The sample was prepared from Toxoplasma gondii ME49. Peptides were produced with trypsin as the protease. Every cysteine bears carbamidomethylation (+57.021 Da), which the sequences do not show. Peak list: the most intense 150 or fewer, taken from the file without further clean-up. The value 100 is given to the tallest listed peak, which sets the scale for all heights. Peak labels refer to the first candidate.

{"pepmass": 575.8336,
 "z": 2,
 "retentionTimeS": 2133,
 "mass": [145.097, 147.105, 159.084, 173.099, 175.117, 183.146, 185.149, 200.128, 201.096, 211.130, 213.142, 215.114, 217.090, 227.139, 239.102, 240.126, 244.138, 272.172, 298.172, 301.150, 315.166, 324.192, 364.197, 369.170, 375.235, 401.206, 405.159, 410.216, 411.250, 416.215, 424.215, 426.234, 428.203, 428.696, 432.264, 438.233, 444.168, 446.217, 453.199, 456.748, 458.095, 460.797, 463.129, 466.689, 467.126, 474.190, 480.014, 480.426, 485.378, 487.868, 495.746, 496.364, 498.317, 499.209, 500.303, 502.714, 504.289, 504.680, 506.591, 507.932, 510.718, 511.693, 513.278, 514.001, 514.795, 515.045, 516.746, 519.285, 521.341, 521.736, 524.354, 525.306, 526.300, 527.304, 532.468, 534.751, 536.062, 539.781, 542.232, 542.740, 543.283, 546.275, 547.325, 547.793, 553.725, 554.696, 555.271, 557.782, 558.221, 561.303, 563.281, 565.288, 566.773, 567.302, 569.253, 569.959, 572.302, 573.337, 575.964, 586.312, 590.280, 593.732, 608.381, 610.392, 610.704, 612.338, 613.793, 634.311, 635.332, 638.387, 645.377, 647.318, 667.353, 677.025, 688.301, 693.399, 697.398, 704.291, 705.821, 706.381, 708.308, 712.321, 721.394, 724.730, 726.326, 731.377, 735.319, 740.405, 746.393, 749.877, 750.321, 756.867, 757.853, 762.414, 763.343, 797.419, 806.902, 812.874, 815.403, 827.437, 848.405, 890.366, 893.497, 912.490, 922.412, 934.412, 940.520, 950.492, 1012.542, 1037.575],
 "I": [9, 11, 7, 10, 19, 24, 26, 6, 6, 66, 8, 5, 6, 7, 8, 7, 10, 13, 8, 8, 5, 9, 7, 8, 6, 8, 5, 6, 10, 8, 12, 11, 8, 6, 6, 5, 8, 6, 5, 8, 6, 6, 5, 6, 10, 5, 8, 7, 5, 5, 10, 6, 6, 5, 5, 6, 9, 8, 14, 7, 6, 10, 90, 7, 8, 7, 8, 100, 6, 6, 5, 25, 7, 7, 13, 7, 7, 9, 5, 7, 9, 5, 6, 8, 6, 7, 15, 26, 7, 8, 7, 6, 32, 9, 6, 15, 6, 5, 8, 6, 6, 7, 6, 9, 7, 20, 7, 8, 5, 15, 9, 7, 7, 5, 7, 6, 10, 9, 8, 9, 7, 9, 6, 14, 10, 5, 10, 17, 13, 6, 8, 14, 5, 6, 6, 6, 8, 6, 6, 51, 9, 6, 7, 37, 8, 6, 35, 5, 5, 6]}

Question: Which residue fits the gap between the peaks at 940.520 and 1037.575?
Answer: Between the peaks lies a gap of 97.055, matching proline (P), for which the residue mass is 97.053.

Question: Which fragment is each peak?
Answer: {"175.117": "y1 +R", "272.172": "y2 +P", "513.278": "y5 +PGS", "740.405": "y7 +QV", "827.437": "y8 +S", "940.520": "y9 +L", "1037.575": "y10 +P", "519.285": "y10^2", "638.387": "b6", "610.392": "a6", "315.166": "SQV internal", "426.234": "PLSQ internal", "525.306": "PLSQV internal"}

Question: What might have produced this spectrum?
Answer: LPLSQVPGSPR - 0.99

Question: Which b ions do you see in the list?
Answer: b6.

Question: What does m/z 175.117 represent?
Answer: Assignment for m/z 175.117: y1, i.e. the last residue (R), charge 1+.

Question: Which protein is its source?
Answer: Uncharacterized protein (TGME49_235340, S8EWI7), residues 271 to 281.

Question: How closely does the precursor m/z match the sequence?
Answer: The error is +1.8 ppm, given a calculated m/z of 575.8326.